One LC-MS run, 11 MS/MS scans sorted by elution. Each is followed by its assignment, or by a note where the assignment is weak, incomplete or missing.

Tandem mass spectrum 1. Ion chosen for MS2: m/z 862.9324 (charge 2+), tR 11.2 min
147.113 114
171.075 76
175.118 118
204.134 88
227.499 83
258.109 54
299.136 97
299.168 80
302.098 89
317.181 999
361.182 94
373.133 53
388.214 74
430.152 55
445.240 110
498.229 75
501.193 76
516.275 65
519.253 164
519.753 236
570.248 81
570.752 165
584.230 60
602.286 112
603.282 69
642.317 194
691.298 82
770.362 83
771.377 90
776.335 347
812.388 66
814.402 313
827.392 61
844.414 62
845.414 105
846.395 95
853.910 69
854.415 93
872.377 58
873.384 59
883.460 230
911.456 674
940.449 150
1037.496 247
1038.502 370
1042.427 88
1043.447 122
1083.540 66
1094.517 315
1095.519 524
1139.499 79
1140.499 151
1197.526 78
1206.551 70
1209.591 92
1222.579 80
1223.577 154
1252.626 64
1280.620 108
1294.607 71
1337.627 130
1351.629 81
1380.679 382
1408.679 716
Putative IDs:
#1 RGELGEP(ox)GVP(ox)GQAGAP(ox)GK, probability 0.75
Identified fragments:
147.113: y1
204.134: y2
299.136: int P(ox)GQ
317.181: y3
388.214: y4
445.240: y5
498.229: int P(ox)GQAGA
516.275: y6
642.317: b6
812.388: b8
814.402: y9
854.415: precursor-NH3²⁺
883.460: a9
911.456: b9
1083.540: y12
1209.591: b12
1252.626: a13
1280.620: b13
1380.679: a15
1408.679: b15

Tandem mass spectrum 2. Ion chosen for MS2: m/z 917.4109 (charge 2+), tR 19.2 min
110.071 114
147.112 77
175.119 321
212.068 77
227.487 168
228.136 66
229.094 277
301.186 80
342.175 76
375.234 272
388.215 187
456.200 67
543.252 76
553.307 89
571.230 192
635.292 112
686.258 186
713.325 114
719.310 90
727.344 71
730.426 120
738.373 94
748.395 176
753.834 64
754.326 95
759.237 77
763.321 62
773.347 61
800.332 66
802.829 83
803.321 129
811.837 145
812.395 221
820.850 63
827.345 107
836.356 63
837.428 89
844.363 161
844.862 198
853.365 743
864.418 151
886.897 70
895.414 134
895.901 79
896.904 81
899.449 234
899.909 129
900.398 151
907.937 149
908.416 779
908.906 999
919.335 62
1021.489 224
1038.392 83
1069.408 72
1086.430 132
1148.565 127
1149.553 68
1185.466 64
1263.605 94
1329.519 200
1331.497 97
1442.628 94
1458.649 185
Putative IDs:
#1 C(pyrocam)VGRDDREDITHSYK, probability 0.35
Identified fragments:
110.071: imm H
147.112: y1
456.200: b4
571.230: b5
686.258: b6
719.310: b12²⁺
748.395: y6
753.834: b13-H2O²⁺
754.326: b13-NH3²⁺
844.363: b14²⁺
844.862: b14²⁺+i
908.416: precursor-H2O²⁺
908.906: precursor-NH3²⁺
1069.408: b9-NH3
1086.430: b9
1148.565: y9
1263.605: y10

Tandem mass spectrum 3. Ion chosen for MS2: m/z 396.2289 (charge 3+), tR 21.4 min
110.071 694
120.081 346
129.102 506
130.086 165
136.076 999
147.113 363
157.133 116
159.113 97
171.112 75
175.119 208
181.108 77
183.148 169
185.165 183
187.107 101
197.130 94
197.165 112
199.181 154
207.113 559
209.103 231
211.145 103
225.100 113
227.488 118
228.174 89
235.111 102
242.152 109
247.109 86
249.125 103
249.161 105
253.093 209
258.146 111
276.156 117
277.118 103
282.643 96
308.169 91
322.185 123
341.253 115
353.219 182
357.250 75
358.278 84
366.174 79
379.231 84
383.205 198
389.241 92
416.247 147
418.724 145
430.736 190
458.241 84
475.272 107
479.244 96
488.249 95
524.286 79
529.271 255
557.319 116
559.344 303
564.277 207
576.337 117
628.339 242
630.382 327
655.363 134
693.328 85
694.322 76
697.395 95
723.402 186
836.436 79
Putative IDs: unknown

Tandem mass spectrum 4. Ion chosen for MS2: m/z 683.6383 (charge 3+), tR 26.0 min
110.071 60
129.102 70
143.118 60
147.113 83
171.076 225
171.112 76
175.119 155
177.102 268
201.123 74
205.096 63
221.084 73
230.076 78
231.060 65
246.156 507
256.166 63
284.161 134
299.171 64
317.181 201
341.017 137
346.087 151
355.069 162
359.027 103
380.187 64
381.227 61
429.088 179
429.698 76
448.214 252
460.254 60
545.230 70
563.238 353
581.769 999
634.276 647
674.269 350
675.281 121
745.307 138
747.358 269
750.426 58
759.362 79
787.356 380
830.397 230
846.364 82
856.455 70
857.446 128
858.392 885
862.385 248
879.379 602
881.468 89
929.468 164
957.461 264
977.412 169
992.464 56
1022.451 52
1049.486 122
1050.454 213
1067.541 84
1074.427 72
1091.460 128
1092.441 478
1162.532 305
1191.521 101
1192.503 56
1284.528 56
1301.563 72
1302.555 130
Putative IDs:
#1 GDRSEELAVN(deam)DDLADSDAR, probability 0.85
#2 GDRSEELAVNDDLADSDAR isolated at M+1, probability 0.10
Deamidation and a 13C precursor both add about 1 Da.
Identified fragments (best match):
143.118: int AV-CO
171.112: int AV
175.119: y1
231.060: int N(deam)D
246.156: y2
346.087: int N(deam)DD
429.698: b8²⁺
448.214: y4
545.230: b5
563.238: y5
634.276: y6
674.269: b6
747.358: y7
759.362: a7
787.356: b7
830.397: a8
858.392: b8
862.385: y8
929.468: a9
957.461: b9
977.412: y9
1074.427: y10-H2O
1092.441: y10
1191.521: y11
1284.528: b12-H2O
1302.555: b12

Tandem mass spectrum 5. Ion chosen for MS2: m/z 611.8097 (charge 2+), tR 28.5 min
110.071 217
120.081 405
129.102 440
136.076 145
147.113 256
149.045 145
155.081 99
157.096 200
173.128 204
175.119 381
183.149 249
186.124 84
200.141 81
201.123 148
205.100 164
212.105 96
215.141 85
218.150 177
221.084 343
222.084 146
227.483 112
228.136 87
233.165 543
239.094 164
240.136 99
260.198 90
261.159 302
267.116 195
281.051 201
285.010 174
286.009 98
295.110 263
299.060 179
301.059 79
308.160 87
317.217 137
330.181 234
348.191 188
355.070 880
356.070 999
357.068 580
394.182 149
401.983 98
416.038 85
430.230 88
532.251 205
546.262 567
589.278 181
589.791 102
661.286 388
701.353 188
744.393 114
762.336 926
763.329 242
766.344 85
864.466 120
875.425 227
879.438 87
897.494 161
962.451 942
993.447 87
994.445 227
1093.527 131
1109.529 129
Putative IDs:
#1 KVDLIC(cam)DAMR isolated at M+2, probability 0.40
Identified fragments:
175.119: y1
993.447: y8
994.445: y8+i

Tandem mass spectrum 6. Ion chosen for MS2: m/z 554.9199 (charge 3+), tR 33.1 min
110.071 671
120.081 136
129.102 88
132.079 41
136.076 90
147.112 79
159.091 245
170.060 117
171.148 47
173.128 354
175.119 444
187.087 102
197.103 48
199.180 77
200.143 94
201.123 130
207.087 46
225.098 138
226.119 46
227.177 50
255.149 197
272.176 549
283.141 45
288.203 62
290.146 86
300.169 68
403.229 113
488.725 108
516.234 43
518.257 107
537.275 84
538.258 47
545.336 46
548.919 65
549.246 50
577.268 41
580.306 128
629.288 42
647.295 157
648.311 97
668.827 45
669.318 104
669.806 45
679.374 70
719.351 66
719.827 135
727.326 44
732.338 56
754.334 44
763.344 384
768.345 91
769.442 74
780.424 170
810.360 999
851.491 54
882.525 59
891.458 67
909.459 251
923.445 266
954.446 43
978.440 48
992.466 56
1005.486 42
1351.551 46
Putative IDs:
#1 HSTVFDNLPNPEDR with a sodium ion in place of a proton (+21.982 Da); the site is not settled, probability 0.90
Identified fragments:
110.071: imm H
120.081: imm F
175.119: y1
197.103: a2
207.087: b2-H2O
225.098: b2
290.146: y2
516.234: y4
548.919: precursor-H2O³⁺
549.246: precursor-NH3³⁺
669.318: y11²⁺
719.827: y12²⁺
727.326: y6
754.334: y13-H2O²⁺
763.344: y13²⁺
954.446: y8

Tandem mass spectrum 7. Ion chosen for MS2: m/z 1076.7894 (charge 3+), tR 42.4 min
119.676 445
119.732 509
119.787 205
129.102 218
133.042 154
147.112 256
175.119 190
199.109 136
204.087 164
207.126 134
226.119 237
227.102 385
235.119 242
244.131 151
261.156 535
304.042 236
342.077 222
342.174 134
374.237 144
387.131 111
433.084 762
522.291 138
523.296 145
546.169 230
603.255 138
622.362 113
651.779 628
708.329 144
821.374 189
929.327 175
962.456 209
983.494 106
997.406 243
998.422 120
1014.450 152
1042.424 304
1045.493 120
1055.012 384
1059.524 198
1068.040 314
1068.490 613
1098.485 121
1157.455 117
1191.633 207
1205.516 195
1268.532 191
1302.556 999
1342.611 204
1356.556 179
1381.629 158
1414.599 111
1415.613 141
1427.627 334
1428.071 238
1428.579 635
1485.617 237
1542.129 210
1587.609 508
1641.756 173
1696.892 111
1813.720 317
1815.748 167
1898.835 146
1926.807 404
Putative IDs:
#1 C(pyrocam)C(cam)ELPALRDEEAC(cam)PELPHAC(cam)SC(cam)SEINK, probability 0.90
Identified fragments:
129.102: y1-H2O
133.042: imm C(cam)
147.112: y1
199.109: int PE-CO
207.126: int PH-CO
227.102: int PE
235.119: int PH
244.131: y2-NH3
261.156: y2
304.042: b2
374.237: y3
387.131: int C(cam)PE
433.084: b3
546.169: b4
603.255: y10²⁺
651.779: y11²⁺
708.329: y12²⁺
821.374: y14²⁺
997.406: y8
1098.485: b9
1205.516: y10
1302.556: y11
1356.556: b11
1428.071: b24²⁺
1428.579: b24²⁺+i
1587.609: b13
1641.756: y14
1813.720: b15
1926.807: b16

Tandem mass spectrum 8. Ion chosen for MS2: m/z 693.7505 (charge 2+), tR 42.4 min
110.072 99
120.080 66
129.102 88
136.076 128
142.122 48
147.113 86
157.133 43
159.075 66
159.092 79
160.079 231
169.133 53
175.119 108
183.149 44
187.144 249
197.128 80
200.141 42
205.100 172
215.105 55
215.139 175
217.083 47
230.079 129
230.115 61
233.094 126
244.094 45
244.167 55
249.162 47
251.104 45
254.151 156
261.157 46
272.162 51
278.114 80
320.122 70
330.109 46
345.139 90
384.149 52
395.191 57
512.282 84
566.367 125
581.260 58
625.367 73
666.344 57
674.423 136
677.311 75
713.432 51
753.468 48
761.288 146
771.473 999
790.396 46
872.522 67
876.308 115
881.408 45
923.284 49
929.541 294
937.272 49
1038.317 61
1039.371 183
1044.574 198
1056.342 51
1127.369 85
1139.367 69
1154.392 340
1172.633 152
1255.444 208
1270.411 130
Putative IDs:
#1 MTDYDC(cam)EFANV, carrying a sodium ion in place of a proton (+21.982 Da) at an undetermined site, probability 0.90
Identified fragments:
120.080: imm F
136.076: imm Y
205.100: a2
215.105: y2-NH3
233.094: b2
320.122: a3
330.109: b3-H2O
761.288: y6
876.308: y7
937.272: b7
1039.371: y8
1154.392: y9
1255.444: y10

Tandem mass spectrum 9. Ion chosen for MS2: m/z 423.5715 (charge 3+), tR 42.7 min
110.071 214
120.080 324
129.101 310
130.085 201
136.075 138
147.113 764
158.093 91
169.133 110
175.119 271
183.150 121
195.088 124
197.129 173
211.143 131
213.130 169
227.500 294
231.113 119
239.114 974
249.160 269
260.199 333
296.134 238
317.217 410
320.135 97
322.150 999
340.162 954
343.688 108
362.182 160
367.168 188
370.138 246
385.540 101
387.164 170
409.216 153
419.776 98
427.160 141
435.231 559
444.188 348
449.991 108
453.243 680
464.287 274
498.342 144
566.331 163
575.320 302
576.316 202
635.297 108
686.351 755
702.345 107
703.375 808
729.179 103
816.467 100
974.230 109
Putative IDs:
#1 THTLLQQ(-nh3)FGLK, probability 0.45
#2 THTLLQ(-nh3)QFGLK, probability 0.30
Positional isomers that this scan does not fully resolve.
Identified fragments (best match):
110.071: imm H
120.080: imm F
129.101: y1-H2O
130.085: y1-NH3
147.113: y1
239.114: b2
260.199: y2
317.217: y3
322.150: b3-H2O
340.162: b3
387.164: int QQ(-nh3)F
435.231: b4-H2O
444.188: int QQ(-nh3)FG
453.243: b4
464.287: y4
566.331: b5
575.320: y5
686.351: y6-NH3
703.375: y6
816.467: y7

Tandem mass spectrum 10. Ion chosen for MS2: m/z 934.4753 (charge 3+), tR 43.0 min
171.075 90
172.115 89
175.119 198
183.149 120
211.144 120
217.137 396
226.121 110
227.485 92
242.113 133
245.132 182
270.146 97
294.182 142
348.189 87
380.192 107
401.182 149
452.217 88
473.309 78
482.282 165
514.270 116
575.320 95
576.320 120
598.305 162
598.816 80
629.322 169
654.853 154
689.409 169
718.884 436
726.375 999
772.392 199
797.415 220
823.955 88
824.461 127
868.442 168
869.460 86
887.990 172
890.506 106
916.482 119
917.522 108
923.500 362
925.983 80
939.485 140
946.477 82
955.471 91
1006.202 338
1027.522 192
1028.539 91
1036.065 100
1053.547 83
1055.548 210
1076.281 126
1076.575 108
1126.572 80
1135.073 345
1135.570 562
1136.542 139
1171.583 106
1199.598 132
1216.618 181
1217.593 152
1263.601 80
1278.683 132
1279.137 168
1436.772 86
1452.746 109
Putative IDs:
#1 MISSLPIEADKYHVGLAQYSDGLHR isolated at M+1, probability 0.80
#2 MISSLPIEADKYHVGLAQ(deam)YSDGLHR, probability 0.10
Deamidation and a 13C precursor both add about 1 Da.
Identified fragments (best match):
175.119: y1
217.137: a2
245.132: b2
401.182: b4-H2O
482.282: y4
514.270: b5-H2O
629.322: b6
869.460: b16-NH3²⁺
1126.572: y20-NH3²⁺
1135.073: y20²⁺
1135.570: y20²⁺+i
1199.598: y11-NH3
1216.618: y11
1452.746: y13

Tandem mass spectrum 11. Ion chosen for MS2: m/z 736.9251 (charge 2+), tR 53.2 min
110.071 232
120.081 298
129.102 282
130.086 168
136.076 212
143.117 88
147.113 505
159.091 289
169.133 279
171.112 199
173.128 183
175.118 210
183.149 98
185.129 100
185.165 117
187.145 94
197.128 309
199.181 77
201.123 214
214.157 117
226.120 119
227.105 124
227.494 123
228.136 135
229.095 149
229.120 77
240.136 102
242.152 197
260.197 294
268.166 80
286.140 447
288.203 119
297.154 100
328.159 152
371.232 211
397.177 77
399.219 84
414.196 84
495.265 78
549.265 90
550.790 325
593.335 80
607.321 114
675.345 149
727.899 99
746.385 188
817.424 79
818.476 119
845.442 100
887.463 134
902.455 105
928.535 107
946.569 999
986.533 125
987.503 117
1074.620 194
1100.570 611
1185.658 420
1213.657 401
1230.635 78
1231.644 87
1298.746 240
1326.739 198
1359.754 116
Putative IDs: unknown

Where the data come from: Sampled organism(s): Bos taurus. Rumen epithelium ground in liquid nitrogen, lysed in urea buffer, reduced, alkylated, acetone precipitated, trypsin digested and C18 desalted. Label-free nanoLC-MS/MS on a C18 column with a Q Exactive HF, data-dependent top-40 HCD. Sample details: strain: Holstein; material: rumen epithelium. The proteins were cleaved with trypsin. Instrument: Q Exactive HF, HCD.